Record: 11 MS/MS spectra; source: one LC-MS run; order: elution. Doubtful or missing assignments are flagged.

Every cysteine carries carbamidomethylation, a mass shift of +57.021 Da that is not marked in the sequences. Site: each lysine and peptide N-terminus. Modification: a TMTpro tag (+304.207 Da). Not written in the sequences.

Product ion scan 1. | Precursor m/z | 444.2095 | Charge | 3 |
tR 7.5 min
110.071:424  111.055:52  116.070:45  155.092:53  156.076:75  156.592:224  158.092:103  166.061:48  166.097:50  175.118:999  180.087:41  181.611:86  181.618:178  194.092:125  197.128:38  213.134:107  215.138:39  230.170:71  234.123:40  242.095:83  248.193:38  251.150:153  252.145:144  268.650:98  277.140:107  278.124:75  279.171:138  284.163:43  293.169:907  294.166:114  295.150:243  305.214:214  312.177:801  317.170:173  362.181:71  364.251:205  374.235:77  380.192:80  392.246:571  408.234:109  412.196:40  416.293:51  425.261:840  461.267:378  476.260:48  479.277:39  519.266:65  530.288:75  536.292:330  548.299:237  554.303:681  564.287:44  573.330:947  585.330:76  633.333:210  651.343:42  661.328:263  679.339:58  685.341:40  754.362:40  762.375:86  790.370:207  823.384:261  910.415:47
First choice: SSS(ph)MELHR
Certainty: probable, 95%
Theoretical neutral mass: 1329.6073 Da
Mass error: -0.5 ppm
Bonds covered: 7 of 7
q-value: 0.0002
Protein match: DENN domain-containing protein 4C (DENND4C, Q5VZ89)
Species: Homo sapiens
Measured neutral mass: 1329.607 Da
Identified fragments:
110.071:424(H immonium)  111.055:52(?)  116.070:45(?)  155.092:53(?)  156.076:75(?)  156.592:224(y2++)  158.092:103(y1-NH3)  166.061:48(?)  166.097:50(?)  175.118:999(y1)  180.087:41(?)  181.611:86(?)  181.618:178(?)  194.092:125(?)  197.128:38(?)  213.134:107(y3++)  215.138:39(?)  230.170:71(?)  234.123:40(?)  242.095:83(?)  248.193:38(?)  251.150:153(internal-LH)  252.145:144(?)  268.650:98(y4-H2O++)  277.140:107(?)  278.124:75(?)  279.171:138(?)  284.163:43(?)  293.169:907(?)  294.166:114(y2-H2O)  295.150:243(y2-NH3)  305.214:214(tag ion)  312.177:801(y2)  317.170:173(?)  362.181:71(internal-ELH-H2O)  364.251:205(a1)  374.235:77(?)  380.192:80(internal-ELH)  392.246:571(b1)  408.234:109(y3-NH3)  412.196:40(?)  416.293:51(?)  425.261:840(y3)  461.267:378(b2-H2O)  476.260:48(?)  479.277:39(b2)  519.266:65(?)  530.288:75(?)  536.292:330(y4-H2O)  548.299:237(b3-H3PO4)  554.303:681(y4)  564.287:44(?)  573.330:947(?)  585.330:76(?)  633.333:210(?)  651.343:42(?)  661.328:263(?)  679.339:58(b4-H3PO4)  685.341:40(y5)  754.362:40(y6-H3PO4)  762.375:86(?)  790.370:207(?)  823.384:261(?)  910.415:47(?)

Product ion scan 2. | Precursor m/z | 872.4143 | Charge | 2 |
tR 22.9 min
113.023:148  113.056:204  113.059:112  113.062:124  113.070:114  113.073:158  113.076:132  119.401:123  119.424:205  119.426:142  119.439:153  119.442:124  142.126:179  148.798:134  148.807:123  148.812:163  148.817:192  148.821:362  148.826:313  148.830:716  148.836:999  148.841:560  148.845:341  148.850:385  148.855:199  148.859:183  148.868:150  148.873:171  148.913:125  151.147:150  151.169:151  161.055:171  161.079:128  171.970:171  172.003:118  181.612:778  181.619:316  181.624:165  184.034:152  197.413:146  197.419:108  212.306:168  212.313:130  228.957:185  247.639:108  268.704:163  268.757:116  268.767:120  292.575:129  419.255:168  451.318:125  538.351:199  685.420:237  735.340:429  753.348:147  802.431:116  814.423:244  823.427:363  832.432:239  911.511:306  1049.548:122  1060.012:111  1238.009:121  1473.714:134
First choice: NCSS(ph)PEFSK
Certainty: favoured, 75%
Could also be: NCS(ph)SPEFSK (outside chance, 15%)
Protein match: Copine-1 (CPNE1, Q99829)
Species: Homo sapiens
Measured neutral mass: 1742.814 Da
Identified fragments for the leading candidate:
113.023:148(?)  113.056:204(?)  113.059:112(?)  113.062:124(?)  113.070:114(?)  113.073:158(?)  113.076:132(?)  119.401:123(?)  119.424:205(?)  119.426:142(?)  119.439:153(?)  119.442:124(?)  142.126:179(?)  148.798:134(?)  148.807:123(?)  148.812:163(?)  148.817:192(?)  148.821:362(?)  148.826:313(?)  148.830:716(?)  148.836:999(?)  148.841:560(?)  148.845:341(?)  148.850:385(?)  148.855:199(?)  148.859:183(?)  148.868:150(?)  148.873:171(?)  148.913:125(?)  151.147:150(?)  151.169:151(?)  161.055:171(?)  161.079:128(?)  171.970:171(?)  172.003:118(?)  181.612:778(?)  181.619:316(?)  181.624:165(?)  184.034:152(?)  197.413:146(?)  197.419:108(?)  212.306:168(?)  212.313:130(?)  228.957:185(?)  247.639:108(?)  268.704:163(?)  268.757:116(?)  268.767:120(?)  292.575:129(?)  419.255:168(b1)  451.318:125(y1)  538.351:199(y2)  685.420:237(y3)  735.340:429(b4-H3PO4)  753.348:147(?)  802.431:116(?)  814.423:244(?)  823.427:363(prec-H3PO4++)  832.432:239(?)  911.511:306(y5)  1049.548:122(?)  1060.012:111(?)  1238.009:121(?)  1473.714:134(?)

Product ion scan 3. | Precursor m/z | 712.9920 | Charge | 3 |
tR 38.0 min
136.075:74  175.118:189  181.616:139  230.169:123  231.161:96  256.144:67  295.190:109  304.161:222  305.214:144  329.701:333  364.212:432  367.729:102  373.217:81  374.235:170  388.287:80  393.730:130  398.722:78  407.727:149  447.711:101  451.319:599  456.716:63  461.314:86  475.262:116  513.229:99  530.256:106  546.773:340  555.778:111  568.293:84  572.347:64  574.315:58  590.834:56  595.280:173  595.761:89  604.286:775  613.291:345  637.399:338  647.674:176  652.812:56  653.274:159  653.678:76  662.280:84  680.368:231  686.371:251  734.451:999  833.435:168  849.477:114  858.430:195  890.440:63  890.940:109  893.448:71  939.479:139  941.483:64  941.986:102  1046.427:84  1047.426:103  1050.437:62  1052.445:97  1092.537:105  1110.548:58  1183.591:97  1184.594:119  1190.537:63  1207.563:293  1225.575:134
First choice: RQS(ph)SS(ph)YDDPWK
Certainty: favoured, 80%
Could also be: RQS(ph)S(ph)SYDDPWK (outside chance, 5%); RQSS(ph)S(ph)YDDPWK (outside chance, 5%)
Protein match: RalBP1-associated Eps domain-containing protein 1 (REPS1, Q96D71)
Species: Homo sapiens
Measured neutral mass: 2135.954 Da
Identified fragments for the leading candidate:
136.075:74(Y immonium)  175.118:189(?)  181.616:139(?)  230.169:123(?)  231.161:96(b1++)  256.144:67(?)  295.190:109(b2++)  304.161:222(?)  305.214:144(tag ion)  329.701:333(b3-H3PO4++)  364.212:432(?)  367.729:102(y3++)  373.217:81(b4-H3PO4++)  374.235:170(?)  388.287:80(?)  393.730:130(?)  398.722:78(?)  407.727:149(?)  447.711:101(?)  451.319:599(y1)  456.716:63(b5-H3PO4++)  461.314:86(b1)  475.262:116(?)  513.229:99(?)  530.256:106(?)  546.773:340(?)  555.778:111(y6-NH3++)  568.293:84(?)  572.347:64(b2-NH3)  574.315:58(?)  590.834:56(?)  595.280:173(?)  595.761:89(b7-H3PO4++)  604.286:775(?)  613.291:345(?)  637.399:338(y2)  647.674:176(?)  652.812:56(?)  653.274:159(b8-H3PO4++)  653.678:76(?)  662.280:84(?)  680.368:231(?)  686.371:251(?)  734.451:999(y3)  833.435:168(?)  849.477:114(y4)  858.430:195(?)  890.440:63(?)  890.940:109(?)  893.448:71(?)  939.479:139(?)  941.483:64(?)  941.986:102(?)  1046.427:84(?)  1047.426:103(?)  1050.437:62(?)  1052.445:97(?)  1092.537:105(?)  1110.548:58(y6-NH3)  1183.591:97(?)  1184.594:119(?)  1190.537:63(?)  1207.563:293(?)  1225.575:134(?)

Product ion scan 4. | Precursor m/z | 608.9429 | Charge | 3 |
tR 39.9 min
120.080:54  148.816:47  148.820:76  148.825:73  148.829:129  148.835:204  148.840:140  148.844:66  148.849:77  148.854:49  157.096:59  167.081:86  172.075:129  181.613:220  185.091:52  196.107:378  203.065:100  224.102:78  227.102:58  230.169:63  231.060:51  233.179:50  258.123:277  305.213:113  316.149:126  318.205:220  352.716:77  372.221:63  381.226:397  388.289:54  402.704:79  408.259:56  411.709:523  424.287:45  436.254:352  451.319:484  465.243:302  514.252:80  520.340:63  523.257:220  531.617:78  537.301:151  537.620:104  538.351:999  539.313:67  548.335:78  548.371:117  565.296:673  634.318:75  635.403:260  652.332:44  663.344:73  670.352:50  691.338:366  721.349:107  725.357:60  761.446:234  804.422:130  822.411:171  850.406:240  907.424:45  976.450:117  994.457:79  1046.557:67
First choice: MESS(ph)FGS(ph)PSK
Certainty: probable, 90%
Could also be: MES(ph)SFGS(ph)PSK (outside chance, 10%)
Theoretical neutral mass: 1823.8063 Da
Mass error: +0.3 ppm
Bonds covered: 6 of 9
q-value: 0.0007
Protein match: Activating transcription factor 7-interacting protein 1 (ATF7IP, Q6VMQ6)
Species: Homo sapiens
Measured neutral mass: 1823.807 Da
Identified fragments for the leading candidate:
120.080:54(F immonium)  148.816:47(?)  148.820:76(?)  148.825:73(?)  148.829:129(?)  148.835:204(?)  148.840:140(?)  148.844:66(?)  148.849:77(?)  148.854:49(?)  157.096:59(internal-PS-CO)  167.081:86(internal-PS-H2O)  172.075:129(?)  181.613:220(?)  185.091:52(internal-PS)  196.107:378(?)  203.065:100(?)  224.102:78(?)  227.102:58(?)  230.169:63(?)  231.060:51(?)  233.179:50(?)  258.123:277(?)  305.213:113(tag ion)  316.149:126(?)  318.205:220(y3++)  352.716:77(y4-H3PO4++)  372.221:63(?)  381.226:397(y5-H3PO4++)  388.289:54(?)  402.704:79(?)  408.259:56(a1)  411.709:523(?)  424.287:45(?)  436.254:352(b1)  451.319:484(y1)  465.243:302(?)  514.252:80(?)  520.340:63(y2-H2O)  523.257:220(?)  531.617:78(?)  537.301:151(a2)  537.620:104(?)  538.351:999(y2)  539.313:67(?)  548.335:78(?)  548.371:117(?)  565.296:673(b2)  634.318:75(b3-H2O)  635.403:260(y3)  652.332:44(b3)  663.344:73(?)  670.352:50(?)  691.338:366(?)  721.349:107(b4-H3PO4)  725.357:60(?)  761.446:234(y5-H3PO4)  804.422:130(?)  822.411:171(?)  850.406:240(?)  907.424:45(?)  976.450:117(?)  994.457:79(?)  1046.557:67(?)

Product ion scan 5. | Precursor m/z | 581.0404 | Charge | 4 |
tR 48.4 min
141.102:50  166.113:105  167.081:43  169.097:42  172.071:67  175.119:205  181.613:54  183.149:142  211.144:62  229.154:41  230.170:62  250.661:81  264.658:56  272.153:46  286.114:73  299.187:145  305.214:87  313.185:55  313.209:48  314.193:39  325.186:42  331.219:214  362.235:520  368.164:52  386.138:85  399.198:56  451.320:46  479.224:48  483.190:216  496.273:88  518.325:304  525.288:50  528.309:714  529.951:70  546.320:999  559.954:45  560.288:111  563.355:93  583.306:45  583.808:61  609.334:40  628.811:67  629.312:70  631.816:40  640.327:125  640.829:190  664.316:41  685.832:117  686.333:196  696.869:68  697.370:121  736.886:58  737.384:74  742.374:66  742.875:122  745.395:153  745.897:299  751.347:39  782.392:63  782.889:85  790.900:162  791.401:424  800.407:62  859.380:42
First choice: GPSPPLNGNILSCS(ph)PDRR
Certainty: favoured, 70%
Could also be: GPSPPLNGNILS(ph)CSPDRR (outside chance, 25%)
Protein match: Microtubule-associated protein 1A (MAP1A, P78559)
Species: Homo sapiens
Measured neutral mass: 2320.132 Da
Identified fragments for the leading candidate:
141.102:50(?)  166.113:105(y2++)  167.081:43(?)  169.097:42(?)  172.071:67(internal-NG)  175.119:205(y1)  181.613:54(?)  183.149:142(internal-PL-CO)  211.144:62(internal-PL)  229.154:41(?)  230.170:62(?)  250.661:81(?)  264.658:56(?)  272.153:46(y4++)  286.114:73(internal-NGN)  299.187:145(?)  305.214:87(tag ion)  313.185:55(?)  313.209:48(y2-H2O)  314.193:39(y2-NH3)  325.186:42(internal-PLN)  331.219:214(y2)  362.235:520(b1)  368.164:52(?)  386.138:85(?)  399.198:56(internal-LNGN)  451.320:46(?)  479.224:48(?)  483.190:216(?)  496.273:88(?)  518.325:304(a3)  525.288:50(y4-H2O)  528.309:714(b3-H2O)  529.951:70(?)  546.320:999(b3)  559.954:45(?)  560.288:111(?)  563.355:93(?)  583.306:45(?)  583.808:61(?)  609.334:40(internal-PLNGNI)  628.811:67(y11-H3PO4++)  629.312:70(y11-H3PO4++ isotope)  631.816:40(?)  640.327:125(?)  640.829:190(?)  664.316:41(?)  685.832:117(y12-H3PO4++)  686.333:196(y12-H3PO4++ isotope)  696.869:68(?)  697.370:121(?)  736.886:58(?)  737.384:74(?)  742.374:66(y13-H3PO4++)  742.875:122(?)  745.395:153(?)  745.897:299(?)  751.347:39(?)  782.392:63(?)  782.889:85(?)  790.900:162(y14-H3PO4++)  791.401:424(?)  800.407:62(?)  859.380:42(y7-H3PO4)

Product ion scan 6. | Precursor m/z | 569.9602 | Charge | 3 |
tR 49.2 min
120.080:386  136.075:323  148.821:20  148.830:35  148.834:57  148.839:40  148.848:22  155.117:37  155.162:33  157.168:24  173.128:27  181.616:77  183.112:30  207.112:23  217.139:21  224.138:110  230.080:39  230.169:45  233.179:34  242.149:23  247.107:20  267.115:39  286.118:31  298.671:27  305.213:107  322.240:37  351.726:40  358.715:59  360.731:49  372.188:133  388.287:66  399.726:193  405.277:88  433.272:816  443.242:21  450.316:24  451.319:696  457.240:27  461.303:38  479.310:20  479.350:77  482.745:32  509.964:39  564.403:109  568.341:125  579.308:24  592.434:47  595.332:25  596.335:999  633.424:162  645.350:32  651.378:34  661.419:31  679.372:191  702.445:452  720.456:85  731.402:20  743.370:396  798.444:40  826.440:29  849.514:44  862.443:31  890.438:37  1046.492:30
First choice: QYM(ox)FSS(ph)LK
Certainty: probable, 95%
Theoretical neutral mass: 1706.8600 Da
Mass error: -0.7 ppm
Bonds covered: 7 of 7
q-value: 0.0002
Protein match: X-ray repair cross-complementing protein 5 (XRCC5, P13010)
Species: Homo sapiens
Measured neutral mass: 1706.859 Da
Identified fragments:
120.080:386(F immonium)  136.075:323(Y immonium)  148.821:20(?)  148.830:35(?)  148.834:57(?)  148.839:40(?)  148.848:22(?)  155.117:37(?)  155.162:33(?)  157.168:24(?)  173.128:27(?)  181.616:77(?)  183.112:30(?)  207.112:23(?)  217.139:21(?)  224.138:110(?)  230.080:39(?)  230.169:45(?)  233.179:34(?)  242.149:23(?)  247.107:20(?)  267.115:39(?)  286.118:31(?)  298.671:27(?)  305.213:107(tag ion)  322.240:37(?)  351.726:40(?)  358.715:59(?)  360.731:49(y4-H3PO4++)  372.188:133(?)  388.287:66(?)  399.726:193(?)  405.277:88(a1)  433.272:816(b1)  443.242:21(?)  450.316:24(?)  451.319:696(y1)  457.240:27(?)  461.303:38(?)  479.310:20(?)  479.350:77(?)  482.745:32(?)  509.964:39(?)  564.403:109(y2)  568.341:125(a2)  579.308:24(b2-NH3)  592.434:47(?)  595.332:25(?)  596.335:999(b2)  633.424:162(y3-H3PO4)  645.350:32(?)  651.378:34(?)  661.419:31(?)  679.372:191(b3-CH4SO)  702.445:452(?)  720.456:85(y4-H3PO4)  731.402:20(y3)  743.370:396(b3)  798.444:40(?)  826.440:29(b4-CH4SO)  849.514:44(?)  862.443:31(a4)  890.438:37(b4)  1046.492:30(b6-H3PO4)

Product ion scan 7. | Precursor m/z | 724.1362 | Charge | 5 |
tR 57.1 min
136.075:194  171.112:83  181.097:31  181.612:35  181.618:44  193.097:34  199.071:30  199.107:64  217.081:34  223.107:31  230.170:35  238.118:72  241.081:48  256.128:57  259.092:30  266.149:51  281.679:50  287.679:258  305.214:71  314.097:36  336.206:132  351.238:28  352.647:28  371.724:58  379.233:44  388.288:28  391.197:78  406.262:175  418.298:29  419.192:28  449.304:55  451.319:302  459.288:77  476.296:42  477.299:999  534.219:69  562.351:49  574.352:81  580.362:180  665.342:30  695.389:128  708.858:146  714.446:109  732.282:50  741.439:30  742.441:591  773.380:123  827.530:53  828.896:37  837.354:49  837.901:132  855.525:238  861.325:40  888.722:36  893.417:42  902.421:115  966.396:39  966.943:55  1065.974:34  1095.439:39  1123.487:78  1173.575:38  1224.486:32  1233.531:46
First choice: TAPPALPTGYDS(ph)EEEEESRPMSYDEK
Certainty: probable, 95%
Theoretical neutral mass: 3615.6461 Da
Mass error: -0.4 ppm
Bonds covered: 15 of 25
Protein match: Bromodomain-containing protein 2 (BRD2, P25440)
Species: Homo sapiens
Measured neutral mass: 3615.645 Da
Identified fragments:
136.075:194(Y immonium)  171.112:83(internal-PT-CO)  181.097:31(internal-PT-H2O)  181.612:35(?)  181.618:44(?)  193.097:34(?)  199.071:30(internal-ES-H2O)  199.107:64(internal-PT)  217.081:34(internal-ES)  223.107:31(?)  230.170:35(?)  238.118:72(internal-PTG-H2O)  241.081:48(internal-EE-H2O)  256.128:57(internal-PTG)  259.092:30(internal-EE)  266.149:51(internal-APP)  281.679:50(y2-H2O++)  287.679:258(?)  305.214:71(tag ion)  314.097:36(?)  336.206:132(?)  351.238:28(?)  352.647:28(?)  371.724:58(?)  379.233:44(internal-PPAL)  388.288:28(?)  391.197:78(?)  406.262:175(b1)  418.298:29(?)  419.192:28(internal-PTGY)  449.304:55(a2)  451.319:302(y1)  459.288:77(b2-H2O)  476.296:42(?)  477.299:999(b2)  534.219:69(internal-PTGYD)  562.351:49(y2-H2O)  574.352:81(b3)  580.362:180(y2)  665.342:30(y8++)  695.389:128(y3)  708.858:146(y9++)  714.446:109(a5)  732.282:50(?)  741.439:30(?)  742.441:591(b5)  773.380:123(y10++)  827.530:53(a6)  828.896:37(y11-H2O++)  837.354:49(?)  837.901:132(y11++)  855.525:238(b6)  861.325:40(?)  888.722:36(?)  893.417:42(y12-H2O++)  902.421:115(y12++)  966.396:39(?)  966.943:55(y13++)  1065.974:34(y15-H3PO4++)  1095.439:39(?)  1123.487:78(y16-H3PO4++)  1173.575:38(y7)  1224.486:32(?)  1233.531:46(y18-H3PO4++)

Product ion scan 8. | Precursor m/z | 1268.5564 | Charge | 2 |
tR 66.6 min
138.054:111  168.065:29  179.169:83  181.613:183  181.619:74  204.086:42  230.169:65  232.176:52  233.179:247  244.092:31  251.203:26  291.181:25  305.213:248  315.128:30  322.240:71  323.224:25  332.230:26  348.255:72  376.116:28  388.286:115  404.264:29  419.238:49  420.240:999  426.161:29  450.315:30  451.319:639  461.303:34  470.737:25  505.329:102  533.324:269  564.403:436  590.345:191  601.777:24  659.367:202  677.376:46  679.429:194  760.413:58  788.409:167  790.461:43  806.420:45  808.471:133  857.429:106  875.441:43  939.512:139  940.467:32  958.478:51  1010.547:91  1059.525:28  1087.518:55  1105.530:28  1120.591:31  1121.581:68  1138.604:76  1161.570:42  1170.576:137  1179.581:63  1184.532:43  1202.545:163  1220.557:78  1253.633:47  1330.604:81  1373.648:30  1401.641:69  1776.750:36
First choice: DIGSES(ph)T(ph)EDQAMEDIK
Certainty: secure, 99%
Theoretical neutral mass: 2535.0986 Da
Mass error: -0.1 ppm
Bonds covered: 13 of 15
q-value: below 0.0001
Protein match: Alpha-S1-casein (CSN1S1, P02662)
Species: Bos taurus
Measured neutral mass: 2535.098 Da
Identified fragments:
138.054:111(?)  168.065:29(?)  179.169:83(?)  181.613:183(?)  181.619:74(?)  204.086:42(?)  230.169:65(?)  232.176:52(?)  233.179:247(?)  244.092:31(internal-DQ)  251.203:26(?)  291.181:25(?)  305.213:248(tag ion)  315.128:30(internal-DQA)  322.240:71(?)  323.224:25(?)  332.230:26(?)  348.255:72(?)  376.116:28(internal-MED)  388.286:115(?)  404.264:29(?)  419.238:49(?)  420.240:999(b1)  426.161:29(?)  450.315:30(?)  451.319:639(y1)  461.303:34(?)  470.737:25(?)  505.329:102(a2)  533.324:269(b2)  564.403:436(y2)  590.345:191(b3)  601.777:24(?)  659.367:202(b4-H2O)  677.376:46(b4)  679.429:194(y3)  760.413:58(?)  788.409:167(b5-H2O)  790.461:43(y4-H2O)  806.420:45(b5)  808.471:133(y4)  857.429:106(?)  875.441:43(b6-H3PO4)  939.512:139(y5)  940.467:32(?)  958.478:51(?)  1010.547:91(y6)  1059.525:28(?)  1087.518:55(?)  1105.530:28(?)  1120.591:31(y7-H2O)  1121.581:68(y7-NH3)  1138.604:76(y7)  1161.570:42(?)  1170.576:137(?)  1179.581:63(?)  1184.532:43(?)  1202.545:163(?)  1220.557:78(?)  1253.633:47(y8)  1330.604:81(?)  1373.648:30(?)  1401.641:69(?)  1776.750:36(?)

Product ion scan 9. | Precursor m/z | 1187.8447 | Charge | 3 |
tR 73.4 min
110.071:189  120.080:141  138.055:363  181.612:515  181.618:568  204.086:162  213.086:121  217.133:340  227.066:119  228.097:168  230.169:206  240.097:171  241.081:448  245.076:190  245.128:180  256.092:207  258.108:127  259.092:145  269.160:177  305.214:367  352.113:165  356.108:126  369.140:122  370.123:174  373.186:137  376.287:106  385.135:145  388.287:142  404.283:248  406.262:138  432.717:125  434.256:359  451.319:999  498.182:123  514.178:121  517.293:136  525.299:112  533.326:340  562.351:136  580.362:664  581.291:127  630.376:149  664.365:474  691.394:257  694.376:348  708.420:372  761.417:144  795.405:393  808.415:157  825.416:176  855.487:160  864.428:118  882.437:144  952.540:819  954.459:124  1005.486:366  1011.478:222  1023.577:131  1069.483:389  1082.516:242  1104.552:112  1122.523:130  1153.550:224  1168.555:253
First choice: EM(ox)LMEDVGS(ph)EEEQEEEDEAPFQEK
Certainty: secure, 99%
Theoretical neutral mass: 3560.5233 Da
Mass error: -3.1 ppm
Bonds covered: 13 of 23
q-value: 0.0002
Protein match: Nuclear ubiquitous casein and cyclin-dependent kinase substrate 1 (NUCKS1, Q9H1E3)
Species: Homo sapiens
Measured neutral mass: 3560.512 Da
Identified fragments:
110.071:189(?)  120.080:141(F immonium)  138.055:363(?)  181.612:515(?)  181.618:568(?)  204.086:162(?)  213.086:121(?)  217.133:340(?)  227.066:119(?)  228.097:168(?)  230.169:206(?)  240.097:171(?)  241.081:448(?)  245.076:190(?)  245.128:180(?)  256.092:207(?)  258.108:127(?)  259.092:145(?)  269.160:177(?)  305.214:367(tag ion)  352.113:165(?)  356.108:126(?)  369.140:122(?)  370.123:174(?)  373.186:137(internal-PFQ)  376.287:106(?)  385.135:145(?)  388.287:142(?)  404.283:248(?)  406.262:138(a1)  432.717:125(?)  434.256:359(b1)  451.319:999(y1)  498.182:123(?)  514.178:121(?)  517.293:136(b2-CH4SO)  525.299:112(?)  533.326:340(?)  562.351:136(y2-H2O)  580.362:664(y2)  581.291:127(b2)  630.376:149(b3-CH4SO)  664.365:474(?)  691.394:257(y3-NH3)  694.376:348(b3)  708.420:372(y3)  761.417:144(b4-CH4SO)  795.405:393(?)  808.415:157(?)  825.416:176(b4)  855.487:160(y4)  864.428:118(?)  882.437:144(?)  952.540:819(y5)  954.459:124(b5)  1005.486:366(b6-CH4SO)  1011.478:222(?)  1023.577:131(y6)  1069.483:389(b6)  1082.516:242(?)  1104.552:112(b7-CH4SO)  1122.523:130(?)  1153.550:224(?)  1168.555:253(b7)

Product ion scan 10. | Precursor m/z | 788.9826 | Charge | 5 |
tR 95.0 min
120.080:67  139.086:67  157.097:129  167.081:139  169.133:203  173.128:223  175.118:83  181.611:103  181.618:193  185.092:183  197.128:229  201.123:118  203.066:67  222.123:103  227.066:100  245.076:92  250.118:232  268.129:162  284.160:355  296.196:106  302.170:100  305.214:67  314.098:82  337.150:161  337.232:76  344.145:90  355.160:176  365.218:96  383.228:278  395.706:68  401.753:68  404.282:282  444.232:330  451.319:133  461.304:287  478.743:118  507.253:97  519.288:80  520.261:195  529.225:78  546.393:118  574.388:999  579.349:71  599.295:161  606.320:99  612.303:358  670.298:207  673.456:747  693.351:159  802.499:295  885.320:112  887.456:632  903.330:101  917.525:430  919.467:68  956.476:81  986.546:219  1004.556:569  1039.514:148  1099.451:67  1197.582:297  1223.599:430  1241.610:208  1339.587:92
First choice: VGLVEDSPSTAGDGDDSPVVSLTVPSTS(ph)PPSSSGLSR
Certainty: probable, 90%
Theoretical neutral mass: 3939.8799 Da
Mass error: -0.8 ppm
Bonds covered: 14 of 36
Protein match: Phosphofurin acidic cluster sorting protein 1 (PACS1, Q6VY07)
Species: Homo sapiens
Measured neutral mass: 3939.877 Da
Identified fragments:
120.080:67(?)  139.086:67(?)  157.097:129(internal-SP-CO)  167.081:139(internal-SP-H2O)  169.133:203(internal-PV-CO)  173.128:223(internal-SL-CO)  175.118:83(y1)  181.611:103(?)  181.618:193(?)  185.092:183(internal-SP)  197.128:229(internal-PV)  201.123:118(internal-SL)  203.066:67(internal-DS)  222.123:103(?)  227.066:100(internal-ED-H2O)  245.076:92(internal-ED)  250.118:232(?)  268.129:162(?)  284.160:355(internal-SPV)  296.196:106(internal-PVV)  302.170:100(internal-SLT)  305.214:67(tag ion)  314.098:82(?)  337.150:161(?)  337.232:76(?)  344.145:90(internal-VED)  355.160:176(?)  365.218:96(?)  383.228:278(internal-SPVV)  395.706:68(y8++)  401.753:68(?)  404.282:282(b1)  444.232:330(y9++)  451.319:133(?)  461.304:287(b2)  478.743:118(y10-H3PO4++)  507.253:97(?)  519.288:80(y5)  520.261:195(?)  529.225:78(internal-PSTAGD)  546.393:118(a3)  574.388:999(b3)  579.349:71(?)  599.295:161(?)  606.320:99(y6)  612.303:358(?)  670.298:207(y13++)  673.456:747(b4)  693.351:159(y7)  802.499:295(b5)  885.320:112(?)  887.456:632(y9)  903.330:101(?)  917.525:430(b6)  919.467:68(?)  956.476:81(y10-H3PO4)  986.546:219(b7-H2O)  1004.556:569(b7)  1039.514:148(?)  1099.451:67(?)  1197.582:297(?)  1223.599:430(?)  1241.610:208(y13-H3PO4)  1339.587:92(y13)

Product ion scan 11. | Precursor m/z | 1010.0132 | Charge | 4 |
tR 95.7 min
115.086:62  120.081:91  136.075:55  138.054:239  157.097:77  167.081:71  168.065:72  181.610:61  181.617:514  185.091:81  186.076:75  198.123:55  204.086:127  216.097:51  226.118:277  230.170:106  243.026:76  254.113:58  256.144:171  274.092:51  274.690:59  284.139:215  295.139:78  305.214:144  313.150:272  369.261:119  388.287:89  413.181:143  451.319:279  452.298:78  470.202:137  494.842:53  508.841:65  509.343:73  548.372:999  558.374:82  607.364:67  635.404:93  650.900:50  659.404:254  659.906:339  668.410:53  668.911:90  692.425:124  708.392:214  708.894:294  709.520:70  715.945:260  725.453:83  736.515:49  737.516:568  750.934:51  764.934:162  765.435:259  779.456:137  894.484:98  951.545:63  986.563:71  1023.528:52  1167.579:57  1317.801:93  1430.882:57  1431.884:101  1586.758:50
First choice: KPS(ph)LVSDLPWEGAAPQSPSFSGSEDSGSPK
Certainty: probable, 90%
Theoretical neutral mass: 4036.0288 Da
Mass error: -1.3 ppm
Bonds covered: 12 of 29
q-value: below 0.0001
Protein match: Beta-2-syntrophin (SNTB2, Q13425)
Species: Homo sapiens
Measured neutral mass: 4036.024 Da
Identified fragments:
115.086:62(?)  120.081:91(F immonium)  136.075:55(?)  138.054:239(?)  157.097:77(internal-SP-CO)  167.081:71(internal-SP-H2O)  168.065:72(?)  181.610:61(?)  181.617:514(?)  185.091:81(internal-SP)  186.076:75(?)  198.123:55(internal-PQ-CO)  204.086:127(?)  216.097:51(internal-QS)  226.118:277(internal-PQ)  230.170:106(?)  243.026:76(?)  254.113:58(?)  256.144:171(internal-PW-CO)  274.092:51(?)  274.690:59(y2++)  284.139:215(internal-PW)  295.139:78(internal-PQS-H2O)  305.214:144(tag ion)  313.150:272(internal-PQS)  369.261:119(b1++)  388.287:89(?)  413.181:143(internal-PWE)  451.319:279(y1)  452.298:78(b3-H3PO4++)  470.202:137(internal-PWEG)  494.842:53(?)  508.841:65(b4-H3PO4++)  509.343:73(b4-H3PO4++ isotope)  548.372:999(y2)  558.374:82(b5-H3PO4++)  607.364:67(b5++)  635.404:93(y3)  650.900:50(?)  659.404:254(b7-H3PO4++)  659.906:339(b7-H3PO4++ isotope)  668.410:53(?)  668.911:90(?)  692.425:124(y4)  708.392:214(b7++)  708.894:294(b7++ isotope)  709.520:70(a1)  715.945:260(b8-H3PO4++)  725.453:83(?)  736.515:49(?)  737.516:568(b1)  750.934:51(?)  764.934:162(b8++)  765.435:259(b8++ isotope)  779.456:137(y5)  894.484:98(y6)  951.545:63(?)  986.563:71(?)  1023.528:52(y7)  1167.579:57(y9)  1317.801:93(b7-H3PO4)  1430.882:57(b8-H3PO4)  1431.884:101(?)  1586.758:50(?)

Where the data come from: Organism(s): Homo sapiens. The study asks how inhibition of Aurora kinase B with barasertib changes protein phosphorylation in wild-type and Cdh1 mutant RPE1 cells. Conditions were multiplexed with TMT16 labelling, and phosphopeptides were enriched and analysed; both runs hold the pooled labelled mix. The sample: strain: RPE1; material: cells; tmt mix: wild type and Cdh1 mutant, barasertib and untreated. Digestion of the proteins employed trypsin. Precursors were fragmented using HCD; instrument: Orbitrap Eclipse.